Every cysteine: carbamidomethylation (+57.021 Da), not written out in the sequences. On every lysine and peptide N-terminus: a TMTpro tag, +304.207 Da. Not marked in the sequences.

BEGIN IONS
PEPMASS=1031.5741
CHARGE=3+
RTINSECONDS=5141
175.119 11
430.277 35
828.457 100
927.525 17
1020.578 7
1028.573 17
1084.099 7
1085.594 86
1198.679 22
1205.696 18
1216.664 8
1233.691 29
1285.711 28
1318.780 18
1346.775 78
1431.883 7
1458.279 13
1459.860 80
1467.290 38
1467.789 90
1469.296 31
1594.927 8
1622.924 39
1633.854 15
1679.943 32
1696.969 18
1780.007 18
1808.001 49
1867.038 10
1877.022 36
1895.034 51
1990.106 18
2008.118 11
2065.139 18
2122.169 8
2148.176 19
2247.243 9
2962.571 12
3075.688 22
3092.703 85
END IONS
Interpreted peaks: {"y1 +R": 175.119, "y4 +LAA": 430.277, "y8": 828.457, "y9 +V": 927.525, "y10 +T": 1028.573, "y11 +G": 1085.594, "y12 +I": 1198.679, "y13 +S": 1285.711, "y16 +YGQ": 1633.854, "b6": 1020.578, "b8 +NV": 1233.691, "b9 +I": 1346.775, "b10 +I": 1459.860, "b11 +Y": 1622.924, "b12 +G": 1679.943, "b13 +Q": 1808.001, "b14 +S": 1895.034, "b15 +I": 2008.118, "b16 +G": 2065.139, "b8-NH3": 1216.664, "b14-H2O": 1877.022, "b15-H2O": 1990.106, "b17-H2O": 2148.176, "b18-H2O": 2247.243, "a8": 1205.696, "a9": 1318.780, "a11": 1594.927, "a13": 1780.007, "a14": 1867.038, "prec": 3092.703}
Best hit: YGIRPENVIIYGQSIGTVPSVDLAAR (secure, 99%)
Mods: only the fixed ones
Chemical formula: C133[13C]7H227N35[15N]2O41
Intensity explained: 80%
Backbone bonds with an ion: 14 of 25
Stretches of unproven order: Y1-E6, N7-V8, P19-D22, L23-A25

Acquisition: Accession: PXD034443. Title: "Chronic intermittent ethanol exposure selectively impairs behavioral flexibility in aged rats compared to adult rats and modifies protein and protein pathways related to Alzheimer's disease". The sample comes from Rattus norvegicus. Conditions of this sample: material: hippocampus; time: aged (70 weeks old at start); tmt mix: ethanol gavage and water gavage rats; fraction: 11. Proteolysis was carried out with trypsin. Acquisition was done on Q Exactive HF.